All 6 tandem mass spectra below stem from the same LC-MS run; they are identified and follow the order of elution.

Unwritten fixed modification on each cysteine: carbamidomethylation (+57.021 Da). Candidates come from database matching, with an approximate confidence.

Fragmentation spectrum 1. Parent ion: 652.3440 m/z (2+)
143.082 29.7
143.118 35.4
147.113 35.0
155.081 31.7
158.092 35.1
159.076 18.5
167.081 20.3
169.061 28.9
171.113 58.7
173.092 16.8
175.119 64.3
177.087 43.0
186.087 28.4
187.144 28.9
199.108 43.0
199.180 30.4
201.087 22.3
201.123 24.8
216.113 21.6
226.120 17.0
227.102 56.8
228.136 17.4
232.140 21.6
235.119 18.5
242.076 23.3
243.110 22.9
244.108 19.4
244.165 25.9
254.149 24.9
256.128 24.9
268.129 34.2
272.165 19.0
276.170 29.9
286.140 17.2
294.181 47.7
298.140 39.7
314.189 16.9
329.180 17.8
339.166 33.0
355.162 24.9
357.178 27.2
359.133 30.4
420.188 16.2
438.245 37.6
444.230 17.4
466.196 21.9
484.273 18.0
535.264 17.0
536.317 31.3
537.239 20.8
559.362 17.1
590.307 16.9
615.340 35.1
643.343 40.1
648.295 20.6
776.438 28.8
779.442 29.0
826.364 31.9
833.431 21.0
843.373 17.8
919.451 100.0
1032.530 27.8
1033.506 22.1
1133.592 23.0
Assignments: {"a2+": 143.118, "y1-NH3+": 158.092, "b2+": 171.113, "y1+": 175.119, "y2+": 232.140, "a3+": 244.165, "b3-H2O+": 254.149, "b3+": 272.165, "y5+": 590.307, "precursor-H2O++": 643.343, "y8+": 919.451, "y9+": 1032.530, "y10+": 1133.592}
Rank 1: VATLSNQNLMGR - 0.99
Modified residues: none | Error: +1.6 ppm | Matched intensity: 27%

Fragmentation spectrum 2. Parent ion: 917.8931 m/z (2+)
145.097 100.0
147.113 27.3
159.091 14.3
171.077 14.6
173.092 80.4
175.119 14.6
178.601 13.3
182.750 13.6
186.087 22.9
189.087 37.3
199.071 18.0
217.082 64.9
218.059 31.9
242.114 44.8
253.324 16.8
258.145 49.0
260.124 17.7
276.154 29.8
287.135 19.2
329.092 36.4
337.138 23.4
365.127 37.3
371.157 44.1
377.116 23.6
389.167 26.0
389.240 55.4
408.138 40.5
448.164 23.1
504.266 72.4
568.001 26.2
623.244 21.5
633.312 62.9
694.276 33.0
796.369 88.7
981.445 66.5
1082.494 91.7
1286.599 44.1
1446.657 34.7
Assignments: {"a2+": 145.097, "y1+": 147.113, "b2+": 173.092, "internal GQ": 186.087, "internal SE-CO": 189.087, "internal SE-H2O": 199.071, "internal SE": 217.082, "internal CG": 218.059, "b3-H2O+": 242.114, "y2-H2O+": 258.145, "b3+": 260.124, "y2+": 276.154, "internal TGQ": 287.135, "internal CGF": 365.127, "b4-H2O+": 371.157, "internal SEC": 377.116, "b4+": 389.167, "y3+": 389.240, "internal YED": 408.138, "y4+": 504.266, "y5+": 633.312, "y6+": 796.369, "y8+": 981.445, "y9+": 1082.494, "y11+": 1286.599}
Rank 1: TASECGFTGQYEDLEK - 0.99
Modified residues: only the fixed ones | Error: -0.6 ppm | Matched intensity: 81%

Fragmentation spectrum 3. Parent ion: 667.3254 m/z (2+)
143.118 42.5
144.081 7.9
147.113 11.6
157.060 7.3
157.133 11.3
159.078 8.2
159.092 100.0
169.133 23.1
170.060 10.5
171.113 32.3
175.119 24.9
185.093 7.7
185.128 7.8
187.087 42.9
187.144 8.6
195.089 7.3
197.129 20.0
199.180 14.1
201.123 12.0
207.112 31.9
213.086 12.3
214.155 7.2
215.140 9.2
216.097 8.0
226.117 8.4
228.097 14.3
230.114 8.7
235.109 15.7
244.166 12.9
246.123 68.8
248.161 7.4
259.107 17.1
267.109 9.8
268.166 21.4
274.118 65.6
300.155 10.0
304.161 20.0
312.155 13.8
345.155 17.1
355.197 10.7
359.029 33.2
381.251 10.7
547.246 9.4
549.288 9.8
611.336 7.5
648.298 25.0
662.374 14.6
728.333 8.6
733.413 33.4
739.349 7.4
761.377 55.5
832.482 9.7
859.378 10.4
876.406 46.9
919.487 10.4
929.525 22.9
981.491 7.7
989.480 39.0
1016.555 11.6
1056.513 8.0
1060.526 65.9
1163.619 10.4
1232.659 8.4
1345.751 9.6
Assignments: {"internal AL-CO": 157.133, "imm. W": 159.092, "y1+": 175.119, "internal AL": 185.128, "internal LT-CO": 187.144, "internal LT-H2O": 197.129, "internal LT": 215.140, "internal TN": 216.097, "a2+": 246.123, "b2+": 274.118, "internal ALD": 300.155, "y2+": 304.161, "b3+": 345.155, "y4+": 547.246, "y5+": 648.298, "y6+": 761.377, "y7-NH3+": 859.378, "y7+": 876.406, "y8+": 989.480, "y9+": 1060.526}
Rank 1: SWALDLTNEER - 0.99
Modified residues: none | Error: +3.9 ppm | Matched intensity: 49%

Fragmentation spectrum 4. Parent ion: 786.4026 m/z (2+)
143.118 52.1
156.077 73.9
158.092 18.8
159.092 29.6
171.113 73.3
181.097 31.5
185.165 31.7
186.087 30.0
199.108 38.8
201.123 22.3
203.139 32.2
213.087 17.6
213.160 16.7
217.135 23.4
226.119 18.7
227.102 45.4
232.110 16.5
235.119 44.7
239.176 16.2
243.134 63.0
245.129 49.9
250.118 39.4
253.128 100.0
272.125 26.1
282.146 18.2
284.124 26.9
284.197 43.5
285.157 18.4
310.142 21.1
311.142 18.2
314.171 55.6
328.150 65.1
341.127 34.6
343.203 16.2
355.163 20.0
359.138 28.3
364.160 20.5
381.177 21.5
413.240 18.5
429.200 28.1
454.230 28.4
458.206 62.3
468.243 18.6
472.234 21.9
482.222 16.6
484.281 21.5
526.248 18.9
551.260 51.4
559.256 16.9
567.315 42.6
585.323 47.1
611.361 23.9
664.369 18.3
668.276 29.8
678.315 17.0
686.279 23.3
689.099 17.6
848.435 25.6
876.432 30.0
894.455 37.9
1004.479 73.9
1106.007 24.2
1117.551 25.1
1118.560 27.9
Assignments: {"a2+": 143.118, "b2+": 171.113, "y2+": 203.139, "b3+": 284.197, "b4+": 413.240, "b5+": 484.281, "b6-H2O+": 567.315, "b6+": 585.323, "b7-H2O+": 664.369, "b9-H2O+": 894.455}
Rank 1: AVLEATPETPTCVIA - 0.90
Modified residues: only the fixed ones | Error: -0.4 ppm | Matched intensity: 19%

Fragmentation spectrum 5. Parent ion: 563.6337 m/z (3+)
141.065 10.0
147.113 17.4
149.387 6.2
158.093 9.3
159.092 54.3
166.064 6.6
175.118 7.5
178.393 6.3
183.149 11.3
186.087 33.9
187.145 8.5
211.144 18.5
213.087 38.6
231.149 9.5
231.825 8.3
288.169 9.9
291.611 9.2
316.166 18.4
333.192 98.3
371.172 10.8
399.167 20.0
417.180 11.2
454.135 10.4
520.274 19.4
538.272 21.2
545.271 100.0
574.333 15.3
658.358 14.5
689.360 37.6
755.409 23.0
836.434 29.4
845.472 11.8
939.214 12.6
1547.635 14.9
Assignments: {"y1+": 147.113, "a2+": 158.093, "imm. W": 159.092, "internal PL-CO": 183.149, "b2+": 186.087, "internal PL": 211.144, "internal PD": 213.087, "y2-NH3+": 316.166, "y2+": 333.192, "internal PDW": 399.167, "internal PPLPD": 520.274, "y4+": 545.271, "b5+": 574.333, "y5+": 658.358, "b6+": 689.360, "y6+": 755.409, "b7+": 836.434}
Rank 1: ANIKFDFPPLPDWK via the M+1 peak - 0.99
Modified residues: none | Matched intensity: 76%

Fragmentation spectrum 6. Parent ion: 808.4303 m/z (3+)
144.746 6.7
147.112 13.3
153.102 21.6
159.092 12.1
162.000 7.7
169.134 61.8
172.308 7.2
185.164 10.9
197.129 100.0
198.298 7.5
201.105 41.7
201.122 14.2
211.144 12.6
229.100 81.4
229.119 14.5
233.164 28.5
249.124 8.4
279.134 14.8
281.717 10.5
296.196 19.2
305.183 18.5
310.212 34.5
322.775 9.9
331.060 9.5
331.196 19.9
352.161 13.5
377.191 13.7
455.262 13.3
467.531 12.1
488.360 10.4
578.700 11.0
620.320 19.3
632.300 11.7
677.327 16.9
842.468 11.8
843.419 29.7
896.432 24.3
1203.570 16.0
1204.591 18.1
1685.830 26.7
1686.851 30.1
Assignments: {"y1+": 147.112, "imm. W": 159.092, "a2+": 169.134, "b2+": 197.129, "y2-NH3+": 201.122, "b3+": 296.196, "y3+": 305.183, "internal PVL": 310.212, "y6+": 677.327, "y16++": 843.419, "y10+": 1203.570, "y16+": 1685.830}
Rank 1: VPVLPMVPGGSALHEFIAWDSAK via the M+2 peak - 0.90
Modified residues: none | Matched intensity: 42%

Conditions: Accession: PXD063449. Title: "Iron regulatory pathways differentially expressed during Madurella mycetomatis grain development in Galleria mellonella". The sample originates from Madurella mycetomatis. The sample: strain: MM55; material: mycelia; treatment: iron limitation; time: 7 days; medium: iron-deplete yeast nitrogen base with glucose and glutamine, pH 6.5; extract: SDS lysate, FASP tryptic digest. The enzyme used for digestion was trypsin. Instrument and fragmentation method: Q Exactive, HCD.